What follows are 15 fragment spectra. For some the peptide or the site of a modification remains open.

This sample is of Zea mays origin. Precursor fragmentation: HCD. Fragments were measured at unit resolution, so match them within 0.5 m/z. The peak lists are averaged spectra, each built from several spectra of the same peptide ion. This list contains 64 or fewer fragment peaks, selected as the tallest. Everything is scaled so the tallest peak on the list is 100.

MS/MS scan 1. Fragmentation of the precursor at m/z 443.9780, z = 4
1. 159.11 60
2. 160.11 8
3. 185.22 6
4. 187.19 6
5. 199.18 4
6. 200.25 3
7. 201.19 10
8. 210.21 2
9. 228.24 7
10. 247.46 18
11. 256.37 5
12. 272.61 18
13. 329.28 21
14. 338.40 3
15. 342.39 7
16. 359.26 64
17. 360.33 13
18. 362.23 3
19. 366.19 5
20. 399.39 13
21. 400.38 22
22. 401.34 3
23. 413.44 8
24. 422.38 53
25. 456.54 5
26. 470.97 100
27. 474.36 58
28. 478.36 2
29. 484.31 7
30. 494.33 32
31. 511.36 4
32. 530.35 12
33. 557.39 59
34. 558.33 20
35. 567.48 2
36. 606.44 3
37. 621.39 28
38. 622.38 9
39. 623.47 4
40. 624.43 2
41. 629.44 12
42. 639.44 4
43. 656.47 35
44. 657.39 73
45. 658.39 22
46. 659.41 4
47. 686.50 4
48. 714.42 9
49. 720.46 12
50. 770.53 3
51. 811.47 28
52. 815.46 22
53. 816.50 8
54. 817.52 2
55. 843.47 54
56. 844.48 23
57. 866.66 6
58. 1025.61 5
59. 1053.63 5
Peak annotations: 159.11 imm W; 210.21 b(2)-18; 329.28 b(5)^2+; 359.26 y(3); 360.33 y(3) isotope; 413.44 b(6)-18^2+; 422.38 b(6)^2+; 470.97 b(7)^2+; 474.36 y(4); 494.33 b(4); 621.39 y(5); 622.38 y(5) isotope; 629.44 a(5); 639.44 b(5)-18; 657.39 b(5); 658.39 b(5) isotope; 720.46 y(6); 815.46 a(6); 843.47 b(6); 844.48 b(6) isotope; 1053.63 b(8)
Peptide candidates:
1) RAHEYWPIVM(+15.99)DIAR: 0.99
Calculated mass: 1771.8828 Da | Share of listed intensity explained: 65%

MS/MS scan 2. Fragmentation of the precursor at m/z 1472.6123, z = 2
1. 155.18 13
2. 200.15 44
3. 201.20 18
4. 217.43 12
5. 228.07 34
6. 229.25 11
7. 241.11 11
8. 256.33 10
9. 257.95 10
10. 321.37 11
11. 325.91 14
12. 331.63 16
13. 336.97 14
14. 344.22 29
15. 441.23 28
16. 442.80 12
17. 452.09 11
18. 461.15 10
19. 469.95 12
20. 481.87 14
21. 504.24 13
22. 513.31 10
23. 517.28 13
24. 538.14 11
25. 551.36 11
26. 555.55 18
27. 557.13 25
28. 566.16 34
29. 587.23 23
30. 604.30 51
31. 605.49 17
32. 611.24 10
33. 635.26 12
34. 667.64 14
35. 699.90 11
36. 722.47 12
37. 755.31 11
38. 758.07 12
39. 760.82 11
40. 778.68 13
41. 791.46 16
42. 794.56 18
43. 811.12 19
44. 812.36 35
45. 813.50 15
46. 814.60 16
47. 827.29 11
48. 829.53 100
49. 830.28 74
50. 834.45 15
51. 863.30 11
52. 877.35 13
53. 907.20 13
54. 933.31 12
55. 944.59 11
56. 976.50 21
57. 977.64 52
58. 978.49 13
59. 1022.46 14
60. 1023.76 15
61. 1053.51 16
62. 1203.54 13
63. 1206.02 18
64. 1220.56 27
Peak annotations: 200.15 a(2); 228.07 b(2); 441.23 b(4)-17; 517.28 y(4); 604.30 y(5); 605.49 y(5) isotope; 812.36 y(7)-17; 813.50 y(7)-17 isotope; 829.53 y(7); 976.50 y(8); 1203.54 y(10)-17; 1220.56 y(10)
Peptide candidates:
1) NIDDIDGYDDNM(+15.99)QAQEDFPQSNQQK: 0.90
Calculated mass: 2943.2101 Da | Share of listed intensity explained: 32%

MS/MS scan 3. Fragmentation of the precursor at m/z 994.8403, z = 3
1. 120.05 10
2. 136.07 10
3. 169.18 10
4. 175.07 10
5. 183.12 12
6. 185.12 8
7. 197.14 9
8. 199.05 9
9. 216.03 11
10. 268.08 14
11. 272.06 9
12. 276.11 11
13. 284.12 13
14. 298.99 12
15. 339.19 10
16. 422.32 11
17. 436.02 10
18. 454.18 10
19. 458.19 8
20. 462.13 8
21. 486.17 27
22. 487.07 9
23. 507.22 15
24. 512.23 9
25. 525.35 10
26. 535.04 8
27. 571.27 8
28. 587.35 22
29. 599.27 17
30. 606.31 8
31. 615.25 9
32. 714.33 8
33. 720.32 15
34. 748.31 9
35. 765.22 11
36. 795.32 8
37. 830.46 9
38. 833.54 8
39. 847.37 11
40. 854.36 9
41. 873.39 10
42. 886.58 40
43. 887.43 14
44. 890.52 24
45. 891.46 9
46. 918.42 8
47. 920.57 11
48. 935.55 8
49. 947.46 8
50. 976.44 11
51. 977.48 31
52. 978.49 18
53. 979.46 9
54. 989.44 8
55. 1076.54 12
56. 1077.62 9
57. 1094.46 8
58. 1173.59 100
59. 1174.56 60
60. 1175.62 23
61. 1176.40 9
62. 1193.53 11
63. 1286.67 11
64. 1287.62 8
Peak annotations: 120.05 imm F; 136.07 imm Y; 175.07 y(1); 199.05 b(2)-17; 216.03 b(2); 272.06 y(2)-17; 298.99 b(3)-18; 462.13 b(4)-18; 507.22 y(4); 587.35 y(11)^2+; 606.31 y(5); 720.32 y(6); 748.31 b(7)-17; 765.22 b(7); 833.54 y(7); 847.37 b(8)-17; 873.39 y(8)-17; 886.58 y(17)^2+; 890.52 y(8); 891.46 y(8) isotope; 977.48 y(9); 978.49 y(9) isotope; 1076.54 y(10); 1077.62 y(10) isotope; 1094.46 b(10)-18; 1173.59 y(11); 1174.56 y(11) isotope; 1193.53 b(11)-18 or y(23)-18^2+; 1286.67 y(12); 1287.62 y(12) isotope
Peptide candidates:
1) NTTYVDAVM(+15.99)TVPLGAM(+15.99)LPVSGINVAFNR: 0.99
Calculated mass: 2981.4991 Da | Share of listed intensity explained: 59%

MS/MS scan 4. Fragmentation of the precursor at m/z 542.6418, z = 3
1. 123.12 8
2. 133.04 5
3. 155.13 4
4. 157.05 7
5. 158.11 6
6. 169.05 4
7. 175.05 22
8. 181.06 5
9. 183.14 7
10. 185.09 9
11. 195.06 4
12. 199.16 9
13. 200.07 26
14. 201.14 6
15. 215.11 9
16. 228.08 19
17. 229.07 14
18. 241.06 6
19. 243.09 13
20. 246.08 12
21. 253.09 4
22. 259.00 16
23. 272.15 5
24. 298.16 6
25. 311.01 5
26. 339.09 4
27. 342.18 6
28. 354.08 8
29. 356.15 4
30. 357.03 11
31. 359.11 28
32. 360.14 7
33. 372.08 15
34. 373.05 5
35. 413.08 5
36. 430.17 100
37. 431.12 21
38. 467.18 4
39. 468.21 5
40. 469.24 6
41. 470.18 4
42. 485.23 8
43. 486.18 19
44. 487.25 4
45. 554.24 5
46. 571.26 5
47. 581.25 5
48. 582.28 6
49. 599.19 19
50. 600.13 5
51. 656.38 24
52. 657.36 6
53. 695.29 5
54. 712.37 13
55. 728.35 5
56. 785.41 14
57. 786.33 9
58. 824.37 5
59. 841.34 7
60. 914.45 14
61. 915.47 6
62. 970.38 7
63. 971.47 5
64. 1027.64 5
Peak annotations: 157.05 y(1)-18; 175.05 y(1); 200.07 a(2); 228.08 b(2); 246.08 y(2); 272.15 y(5)^2+; 339.09 b(3)-18; 342.18 y(3)-17; 357.03 b(3); 359.11 y(3); 360.14 y(3) isotope; 430.17 y(4); 431.12 y(4) isotope; 468.21 b(4)-18; 486.18 b(4); 487.25 b(4) isotope; 581.25 b(5)-18; 582.28 b(5)-17; 599.19 b(5); 600.13 b(5) isotope; 656.38 y(6); 657.36 y(6) isotope; 695.29 b(6)-17; 712.37 b(6); 785.41 y(7); 824.37 b(7)-17; 841.34 b(7); 914.45 y(8); 915.47 y(8) isotope; 970.38 b(8); 971.47 b(8) isotope; 1027.64 y(9)
Peptide candidates:
1) NLEELLEELIAIAR: 0.99
Calculated mass: 1624.9036 Da | Share of listed intensity explained: 66%

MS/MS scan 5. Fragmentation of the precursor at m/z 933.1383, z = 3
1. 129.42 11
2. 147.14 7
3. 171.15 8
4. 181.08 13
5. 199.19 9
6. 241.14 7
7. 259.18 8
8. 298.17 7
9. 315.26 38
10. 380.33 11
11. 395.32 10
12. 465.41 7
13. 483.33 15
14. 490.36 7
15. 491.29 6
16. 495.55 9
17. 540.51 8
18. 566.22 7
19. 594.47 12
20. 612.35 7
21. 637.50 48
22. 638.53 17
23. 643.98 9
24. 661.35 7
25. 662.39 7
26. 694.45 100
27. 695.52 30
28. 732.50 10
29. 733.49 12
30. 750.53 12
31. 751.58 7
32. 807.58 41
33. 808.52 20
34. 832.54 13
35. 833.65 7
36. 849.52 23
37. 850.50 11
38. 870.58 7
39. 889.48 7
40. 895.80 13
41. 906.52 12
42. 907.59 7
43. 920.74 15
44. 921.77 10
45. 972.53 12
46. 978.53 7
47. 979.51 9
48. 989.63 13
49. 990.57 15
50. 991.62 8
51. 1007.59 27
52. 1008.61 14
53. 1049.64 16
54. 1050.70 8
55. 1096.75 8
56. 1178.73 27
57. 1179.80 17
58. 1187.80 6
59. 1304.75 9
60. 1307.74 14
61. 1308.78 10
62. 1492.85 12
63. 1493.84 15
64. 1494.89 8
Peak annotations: 147.14 y(1); 241.14 b(2)-17; 298.17 y(3)-17; 315.26 y(3); 395.32 b(3); 465.41 y(5)-18; 483.33 y(5); 490.36 b(4)-18; 540.51 y(6); 594.47 a(5) or b(12)-18^2+; 637.50 y(7); 638.53 y(7) isotope; 661.35 b(6)-18; 662.39 b(6)-17; 694.45 y(8); 695.52 y(8) isotope; 732.50 b(7)-18; 733.49 b(7)-17; 750.53 b(7); 751.58 b(7) isotope; 807.58 y(9); 808.52 y(9) isotope; 832.54 b(8)-17; 833.65 b(8)-17 isotope; 849.52 b(8); 850.50 b(8) isotope; 889.48 b(9)-17; 906.52 b(9); 907.59 b(9) isotope; 920.74 y(10); 921.77 y(10) isotope; 989.63 b(10)-18; 990.57 b(10)-17; 991.62 b(10)-17 isotope; 1007.59 b(10); 1008.61 b(10) isotope; 1049.64 y(11); 1050.70 y(11) isotope; 1178.73 y(12); 1179.80 y(12) isotope; 1187.80 b(12)-18; 1304.75 b(13); 1307.74 y(13); 1308.78 y(13) isotope; 1493.84 y(15); 1494.89 y(15) isotope
Peptide candidates:
1) QEHLNGAVGTPTVGQ(+0.98)EEEIIGPGPAPAK: 0.95
Calculated mass: 2796.3930 Da | Share of listed intensity explained: 82%

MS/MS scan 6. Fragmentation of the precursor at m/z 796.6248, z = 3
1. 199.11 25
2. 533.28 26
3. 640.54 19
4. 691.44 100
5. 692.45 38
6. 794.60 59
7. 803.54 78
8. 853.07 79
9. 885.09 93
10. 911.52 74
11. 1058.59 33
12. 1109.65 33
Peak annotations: 691.44 y(6); 692.45 y(6) isotope; 794.60 y(14)-18^2+; 803.54 y(14)^2+; 885.09 y(15)^2+; 911.52 y(8); 1058.59 y(9)
Peptide candidates:
1) MEDDEYEDGMDM(+15.99)GYGGHHQR: 0.55
2) MEDDEYEDGM(+15.99)DMGYGGHHQR: 0.30

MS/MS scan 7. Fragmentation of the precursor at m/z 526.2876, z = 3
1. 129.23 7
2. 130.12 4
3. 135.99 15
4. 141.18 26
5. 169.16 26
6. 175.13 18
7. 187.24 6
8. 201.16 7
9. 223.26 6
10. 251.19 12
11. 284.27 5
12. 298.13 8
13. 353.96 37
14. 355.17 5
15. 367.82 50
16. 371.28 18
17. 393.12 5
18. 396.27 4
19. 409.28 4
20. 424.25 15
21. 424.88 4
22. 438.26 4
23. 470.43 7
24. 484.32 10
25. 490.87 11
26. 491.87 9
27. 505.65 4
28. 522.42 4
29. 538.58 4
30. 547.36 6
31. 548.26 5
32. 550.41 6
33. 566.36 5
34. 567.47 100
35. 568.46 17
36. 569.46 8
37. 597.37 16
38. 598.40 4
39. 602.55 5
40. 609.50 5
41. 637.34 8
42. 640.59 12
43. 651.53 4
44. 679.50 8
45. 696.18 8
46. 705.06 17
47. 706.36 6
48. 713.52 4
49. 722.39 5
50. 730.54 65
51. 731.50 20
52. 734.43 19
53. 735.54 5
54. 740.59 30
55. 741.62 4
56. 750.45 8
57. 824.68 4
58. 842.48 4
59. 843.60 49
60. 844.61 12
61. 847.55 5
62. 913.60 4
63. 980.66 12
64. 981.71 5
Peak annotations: 141.18 a(2); 169.16 b(2); 175.13 y(1); 284.27 y(5)^2+; 298.13 b(3); 367.82 b(7)^2+; 371.28 y(3); 424.25 b(8)^2+; 470.43 y(4); 484.32 b(5); 490.87 y(8)^2+; 547.36 y(9)^2+; 550.41 y(5)-17; 567.47 y(5); 568.46 y(5) isotope; 597.37 b(6); 598.40 b(6) isotope; 640.59 y(11)^2+; 696.18 y(12)-18^2+; 705.06 y(12)^2+; 713.52 y(6)-17; 730.54 y(6); 731.50 y(6) isotope; 734.43 b(7); 735.54 b(7) isotope; 740.59 y(13)^2+; 843.60 y(7); 844.61 y(7) isotope; 847.55 b(8); 980.66 y(8); 981.71 y(8) isotope
Peptide candidates:
1) PAEGELHLYPVPVR: 0.99
Calculated mass: 1575.8409 Da | Share of listed intensity explained: 73%

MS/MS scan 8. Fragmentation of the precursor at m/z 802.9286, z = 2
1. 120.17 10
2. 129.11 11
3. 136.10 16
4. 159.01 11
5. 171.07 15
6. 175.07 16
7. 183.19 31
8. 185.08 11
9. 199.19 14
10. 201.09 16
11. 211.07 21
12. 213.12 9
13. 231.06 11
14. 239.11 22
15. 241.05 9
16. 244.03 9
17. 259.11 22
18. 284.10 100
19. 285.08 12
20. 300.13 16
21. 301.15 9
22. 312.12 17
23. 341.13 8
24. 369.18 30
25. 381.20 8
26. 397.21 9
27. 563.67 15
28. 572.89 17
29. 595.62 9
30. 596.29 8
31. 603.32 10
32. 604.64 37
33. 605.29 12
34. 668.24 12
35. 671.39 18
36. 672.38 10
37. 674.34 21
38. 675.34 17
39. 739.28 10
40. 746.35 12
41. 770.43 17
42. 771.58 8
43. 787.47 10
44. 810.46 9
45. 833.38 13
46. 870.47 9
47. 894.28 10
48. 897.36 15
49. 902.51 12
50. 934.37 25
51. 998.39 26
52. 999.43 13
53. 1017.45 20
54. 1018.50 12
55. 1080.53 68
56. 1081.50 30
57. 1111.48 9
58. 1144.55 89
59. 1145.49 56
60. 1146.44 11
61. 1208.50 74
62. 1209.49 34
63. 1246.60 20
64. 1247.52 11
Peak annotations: 171.07 b(2); 175.07 y(1); 284.10 b(3); 369.18 a(4); 397.21 b(4); 604.64 y(11)^2+; 668.24 y(5); 739.28 y(6); 746.35 y(14)^2+; 810.46 y(7); 897.36 y(8); 998.39 y(9); 999.43 y(9) isotope; 1111.48 y(10); 1208.50 y(11); 1209.49 y(11) isotope
Peptide candidates:
1) LGLIPLTSAAAM(+15.99)QM(+15.99)R: 0.99
Calculated mass: 1603.8426 Da | Share of listed intensity explained: 33%

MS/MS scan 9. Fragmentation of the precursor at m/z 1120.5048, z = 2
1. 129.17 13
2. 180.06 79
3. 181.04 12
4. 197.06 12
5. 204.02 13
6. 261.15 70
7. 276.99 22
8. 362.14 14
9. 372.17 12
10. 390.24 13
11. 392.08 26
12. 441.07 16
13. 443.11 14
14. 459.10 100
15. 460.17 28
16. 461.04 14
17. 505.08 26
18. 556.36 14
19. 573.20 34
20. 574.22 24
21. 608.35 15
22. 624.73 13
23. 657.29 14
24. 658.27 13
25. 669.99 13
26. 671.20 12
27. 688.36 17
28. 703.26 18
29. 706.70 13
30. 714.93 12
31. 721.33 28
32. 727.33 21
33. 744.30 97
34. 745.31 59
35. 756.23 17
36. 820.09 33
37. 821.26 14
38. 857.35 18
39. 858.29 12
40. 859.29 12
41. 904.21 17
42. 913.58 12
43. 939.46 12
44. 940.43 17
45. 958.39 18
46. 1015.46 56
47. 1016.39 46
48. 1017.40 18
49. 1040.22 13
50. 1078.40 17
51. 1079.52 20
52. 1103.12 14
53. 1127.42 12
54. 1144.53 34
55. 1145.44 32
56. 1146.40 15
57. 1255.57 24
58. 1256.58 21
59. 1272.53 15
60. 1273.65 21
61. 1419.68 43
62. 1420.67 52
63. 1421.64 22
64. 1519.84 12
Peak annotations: 129.17 y(1)-18; 204.02 y(2); 261.15 y(3) or b(2); 362.14 y(4) or a(3); 372.17 b(3)-18; 390.24 b(3); 459.10 y(5); 460.17 y(5) isotope; 505.08 b(4); 573.20 y(6); 688.36 y(7); 703.26 b(6)-18; 721.33 b(6); 727.33 y(8)-18; 820.09 b(7); 821.26 b(7) isotope; 939.46 a(8); 1016.39 y(11); 1017.40 y(11) isotope; 1078.40 b(9)-17; 1127.42 y(12)-18; 1145.44 y(12); 1146.40 y(12) isotope; 1255.57 y(13)-18; 1256.58 y(13)-18 isotope; 1273.65 y(13); 1420.67 y(14); 1421.64 y(14) isotope; 1519.84 y(15)
Peptide candidates:
1) LM(+15.99)EDSEVFQEGTIGN(+0.98)NPTGGK: 0.75
2) LM(+15.99)EDSEVFQ(+0.98)EGTIGNNPTGGK: 0.15
3) LM(+15.99)EDSEVFQEGTIGNN(+0.98)PTGGK: 0.10

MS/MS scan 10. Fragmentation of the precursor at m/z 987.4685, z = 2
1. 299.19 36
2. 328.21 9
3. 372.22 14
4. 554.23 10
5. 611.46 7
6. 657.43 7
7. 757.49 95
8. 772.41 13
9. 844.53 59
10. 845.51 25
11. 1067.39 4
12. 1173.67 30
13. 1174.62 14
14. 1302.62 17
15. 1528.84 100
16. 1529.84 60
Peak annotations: 299.19 b(3)-18; 372.22 y(3)-17; 757.49 y(7); 844.53 y(8); 845.51 y(8) isotope; 1173.67 y(11); 1174.62 y(11) isotope; 1302.62 y(12); 1528.84 y(14); 1529.84 y(14) isotope
Peptide candidates:
1) NTTEPEESELSPASIQNK: 0.90
Calculated mass: 1972.9225 Da | Share of listed intensity explained: 90%

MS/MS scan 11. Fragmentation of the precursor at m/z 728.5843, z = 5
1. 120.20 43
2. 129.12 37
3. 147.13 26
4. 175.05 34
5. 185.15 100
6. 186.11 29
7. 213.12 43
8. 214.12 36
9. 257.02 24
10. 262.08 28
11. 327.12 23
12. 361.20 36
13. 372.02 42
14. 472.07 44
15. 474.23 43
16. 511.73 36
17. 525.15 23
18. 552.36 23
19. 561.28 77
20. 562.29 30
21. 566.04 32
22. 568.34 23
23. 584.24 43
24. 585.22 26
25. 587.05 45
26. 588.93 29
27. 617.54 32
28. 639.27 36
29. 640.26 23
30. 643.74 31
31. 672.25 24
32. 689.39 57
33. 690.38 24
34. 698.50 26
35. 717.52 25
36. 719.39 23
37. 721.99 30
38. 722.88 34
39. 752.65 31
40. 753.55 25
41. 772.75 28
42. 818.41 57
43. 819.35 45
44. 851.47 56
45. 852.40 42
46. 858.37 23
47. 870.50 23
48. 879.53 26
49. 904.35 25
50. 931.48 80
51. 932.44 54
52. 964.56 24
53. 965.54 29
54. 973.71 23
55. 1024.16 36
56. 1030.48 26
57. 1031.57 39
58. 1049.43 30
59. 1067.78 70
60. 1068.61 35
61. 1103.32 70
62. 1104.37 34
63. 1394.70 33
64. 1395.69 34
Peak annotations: 120.20 imm F; 175.05 y(1); 185.15 a(2); 213.12 b(2); 262.08 y(2); 361.20 y(3); 474.23 y(4); 525.15 b(10)^2+; 561.28 y(5); 562.29 y(5) isotope; 584.24 b(5); 672.25 y(6)-17; 689.39 y(6); 690.38 y(6) isotope; 698.50 y(12)^2+; 717.52 b(14)^2+; 818.41 y(7); 851.47 b(8); 870.50 b(25)^3+; 931.48 y(8); 932.44 y(8) isotope; 1030.48 y(9); 1031.57 b(10)-18; 1049.43 b(10); 1103.32 y(20)^2+; 1394.70 y(26)^2+; 1395.69 y(12)
Peptide candidates:
1) LVSFHPVAPTQGAQASTSEVHVHN(+0.98)LVIEQSLVSR: 0.50
2) LVSFHPVAPTQGAQASTSEVHVHNLVIEQ(+0.98)SLVSR: 0.25
3) LVSFHPVAPTQGAQ(+0.98)ASTSEVHVHNLVIEQSLVSR: 0.15
4) LVSFHPVAPTQ(+0.98)GAQASTSEVHVHNLVIEQSLVSR: 0.10

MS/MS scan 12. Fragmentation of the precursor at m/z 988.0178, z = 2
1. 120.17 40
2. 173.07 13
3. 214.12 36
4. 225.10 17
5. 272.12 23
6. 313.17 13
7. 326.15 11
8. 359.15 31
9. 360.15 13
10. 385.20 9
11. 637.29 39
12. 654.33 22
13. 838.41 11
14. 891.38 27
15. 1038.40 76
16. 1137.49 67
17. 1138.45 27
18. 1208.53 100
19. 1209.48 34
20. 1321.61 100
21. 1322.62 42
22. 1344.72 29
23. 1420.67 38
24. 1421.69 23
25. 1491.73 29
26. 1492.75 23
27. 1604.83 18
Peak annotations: 120.17 imm F; 214.12 a(2); 225.10 b(2)-17; 272.12 y(2); 359.15 y(3); 637.29 b(6)-17; 654.33 b(6); 838.41 b(8); 891.38 y(7); 1038.40 y(8); 1137.49 y(9); 1138.45 y(9) isotope; 1208.53 y(10); 1209.48 y(10) isotope; 1321.61 y(11); 1322.62 y(11) isotope; 1420.67 y(12); 1421.69 y(12) isotope; 1491.73 y(13); 1492.75 y(13) isotope; 1604.83 y(14)
Peptide candidates:
1) QLELAVLAVFNSW(+15.99)ESPR: 0.99
Calculated mass: 1974.0211 Da | Share of listed intensity explained: 90%

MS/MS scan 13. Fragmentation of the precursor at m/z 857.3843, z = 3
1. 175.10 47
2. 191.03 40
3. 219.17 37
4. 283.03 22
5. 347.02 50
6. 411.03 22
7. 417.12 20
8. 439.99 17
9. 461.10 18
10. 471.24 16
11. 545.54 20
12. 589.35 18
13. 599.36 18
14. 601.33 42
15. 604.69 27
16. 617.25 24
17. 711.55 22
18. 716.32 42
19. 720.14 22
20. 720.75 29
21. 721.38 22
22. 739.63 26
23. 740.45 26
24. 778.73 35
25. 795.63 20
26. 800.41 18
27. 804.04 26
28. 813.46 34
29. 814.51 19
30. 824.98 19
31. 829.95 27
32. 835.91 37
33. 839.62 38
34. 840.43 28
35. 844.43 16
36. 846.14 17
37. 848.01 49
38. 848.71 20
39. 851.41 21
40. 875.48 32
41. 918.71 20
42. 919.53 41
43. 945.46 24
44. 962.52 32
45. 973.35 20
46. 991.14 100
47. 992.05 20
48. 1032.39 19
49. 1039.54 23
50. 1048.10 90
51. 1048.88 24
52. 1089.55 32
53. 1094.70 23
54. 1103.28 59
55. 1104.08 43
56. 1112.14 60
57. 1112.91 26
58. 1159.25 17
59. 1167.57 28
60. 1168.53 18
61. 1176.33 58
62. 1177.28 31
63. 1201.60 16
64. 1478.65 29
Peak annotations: 175.10 y(1); 191.03 a(2); 219.17 b(2); 347.02 b(3); 417.12 y(3); 601.33 y(5); 716.32 y(6); 739.63 y(14)^2+; 813.46 b(17)^2+; 839.62 y(16)^2+; 844.43 y(7); 851.41 precursor-18^3+; 875.48 y(17)^2+; 918.71 y(18)^2+ or b(19)-18^2+; 945.46 y(8); 962.52 y(19)^2+; 991.14 y(20)^2+; 1032.39 y(9); 1039.54 y(21)-18^2+; 1089.55 y(10); 1167.57 y(23)-18^2+; 1176.33 y(23)^2+; 1478.65 y(14)
Peptide candidates:
1) M(+15.99)AQQN(+0.98)GSSAAESTNSGSTQDALNKR: 0.80
2) M(+15.99)AQQ(+0.98)NGSSAAESTNSGSTQDALNKR: 0.15

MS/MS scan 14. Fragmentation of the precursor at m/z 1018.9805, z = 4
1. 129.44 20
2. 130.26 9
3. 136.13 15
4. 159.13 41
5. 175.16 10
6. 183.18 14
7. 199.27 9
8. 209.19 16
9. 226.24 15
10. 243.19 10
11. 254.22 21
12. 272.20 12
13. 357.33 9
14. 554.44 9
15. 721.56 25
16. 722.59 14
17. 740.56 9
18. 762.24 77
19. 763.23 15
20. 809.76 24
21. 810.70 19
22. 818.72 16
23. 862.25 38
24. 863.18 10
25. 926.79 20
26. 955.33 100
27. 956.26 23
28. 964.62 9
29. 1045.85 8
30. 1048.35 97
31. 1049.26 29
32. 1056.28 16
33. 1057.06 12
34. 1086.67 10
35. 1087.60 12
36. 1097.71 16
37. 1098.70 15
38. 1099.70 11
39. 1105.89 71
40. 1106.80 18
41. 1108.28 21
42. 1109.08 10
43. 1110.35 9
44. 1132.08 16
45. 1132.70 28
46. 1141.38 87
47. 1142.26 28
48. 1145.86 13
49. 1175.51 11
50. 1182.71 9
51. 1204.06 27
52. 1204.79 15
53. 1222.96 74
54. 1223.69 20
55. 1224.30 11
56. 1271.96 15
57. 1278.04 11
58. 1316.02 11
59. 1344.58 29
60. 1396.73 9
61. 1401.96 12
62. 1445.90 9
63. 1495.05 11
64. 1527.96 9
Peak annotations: 136.13 imm Y; 159.13 imm W; 175.16 y(1); 243.19 b(2); 554.44 b(5); 721.56 y(7); 722.59 y(7) isotope; 740.56 b(6); 762.24 y(14)^2+; 818.72 y(15)^2+; 862.25 y(16)^2+; 926.79 y(17)^2+; 955.33 y(18)^2+; 964.62 y(9); 1048.35 y(19)^2+; 1105.89 y(20)^2+; 1132.70 y(11); 1141.38 y(21)^2+; 1222.96 y(22)^2+; 1344.58 y(24)^2+; 1401.96 y(25)^2+; 1495.05 y(26)^2+
Peptide candidates:
1) NKPTIWTEDWDGWYADWGESLPHRPAQDSAFAVAR: 0.99
Calculated mass: 4071.8929 Da | Share of listed intensity explained: 56%

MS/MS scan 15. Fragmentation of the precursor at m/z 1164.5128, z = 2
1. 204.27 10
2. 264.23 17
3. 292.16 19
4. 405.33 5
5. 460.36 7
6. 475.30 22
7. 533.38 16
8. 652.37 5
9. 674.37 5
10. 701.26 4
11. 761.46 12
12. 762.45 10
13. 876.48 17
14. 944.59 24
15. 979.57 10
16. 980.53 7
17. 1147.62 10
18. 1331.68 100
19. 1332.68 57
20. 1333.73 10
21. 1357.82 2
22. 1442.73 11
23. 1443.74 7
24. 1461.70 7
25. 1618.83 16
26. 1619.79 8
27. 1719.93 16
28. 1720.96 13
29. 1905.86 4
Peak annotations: 204.27 y(2); 264.23 a(2); 292.16 b(2); 405.33 b(3)-18; 533.38 y(5); 761.46 y(7); 876.48 y(8); 944.59 y(19)-18^2+; 979.57 b(9)-18; 1147.62 y(11); 1331.68 y(13); 1332.68 y(13) isotope; 1442.73 y(14)-18; 1618.83 y(16); 1619.79 y(16) isotope; 1719.93 y(17); 1720.96 y(17) isotope; 1905.86 y(19)
Peptide candidates:
1) QYMSVTSAEPSGVDDVEAEEGK: 0.90
Calculated mass: 2327.0111 Da | Share of listed intensity explained: 81%